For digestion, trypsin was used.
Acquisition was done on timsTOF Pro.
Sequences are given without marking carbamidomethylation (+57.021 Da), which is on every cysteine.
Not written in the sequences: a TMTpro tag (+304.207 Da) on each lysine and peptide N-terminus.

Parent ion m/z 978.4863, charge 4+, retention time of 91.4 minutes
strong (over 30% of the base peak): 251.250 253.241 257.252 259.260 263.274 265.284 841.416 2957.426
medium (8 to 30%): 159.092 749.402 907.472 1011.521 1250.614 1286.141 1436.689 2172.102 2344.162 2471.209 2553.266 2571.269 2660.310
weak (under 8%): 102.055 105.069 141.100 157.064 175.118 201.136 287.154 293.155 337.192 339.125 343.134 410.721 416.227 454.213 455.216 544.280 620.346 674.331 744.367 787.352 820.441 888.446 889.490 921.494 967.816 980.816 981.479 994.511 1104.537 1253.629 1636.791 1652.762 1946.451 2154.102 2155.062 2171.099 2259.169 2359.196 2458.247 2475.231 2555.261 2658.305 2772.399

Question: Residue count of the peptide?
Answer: Number of residues: 31.

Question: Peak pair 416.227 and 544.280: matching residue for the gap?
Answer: The observed gap, 128.053, agrees with the residue mass of glutamine (Q), 128.059.

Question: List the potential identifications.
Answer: VSEEASSQQWDTSKGDQVSQNGLPAEQGSPR (almost certain, 99%)

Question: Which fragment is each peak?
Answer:
m/z 175.118: y1
m/z 416.227: y4
m/z 544.280: y5
m/z 744.367: y7
m/z 841.416: y8
m/z 1011.521: y10
m/z 1253.629: y12
m/z 2259.169: y19
m/z 2475.231: y21
m/z 620.346: b3
m/z 749.402: b4
m/z 820.441: b5
m/z 907.472: b6
m/z 994.511: b7
m/z 1250.614: b9
m/z 1436.689: b10
m/z 1652.762: b12
m/z 2172.102: b14
m/z 2344.162: b16
m/z 2571.269: b18
m/z 1286.141: b18²⁺
m/z 2658.305: b19
m/z 2957.426: b22
m/z 2458.247: y21-NH3
m/z 2772.399: y23-NH3
m/z 1104.537: b8-H2O
m/z 2154.102: b14-H2O
m/z 2155.062: b14-NH3
m/z 2553.266: b18-H2O
m/z 102.055: E immonium
m/z 159.092: W immonium

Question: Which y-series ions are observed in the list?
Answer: y1, y4, y5, y7, y8, y10, y12, y19 and y21.

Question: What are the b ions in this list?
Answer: b3, b4, b5, b6, b7, b9, b10, b12, b14, b16, b18, b19 and b22.

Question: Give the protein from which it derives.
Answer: Spectrin beta chain (Sptbn1, A0A8C2QCP7), residues 2109 to 2139; the same sequence is also encoded elsewhere (other genes: 1).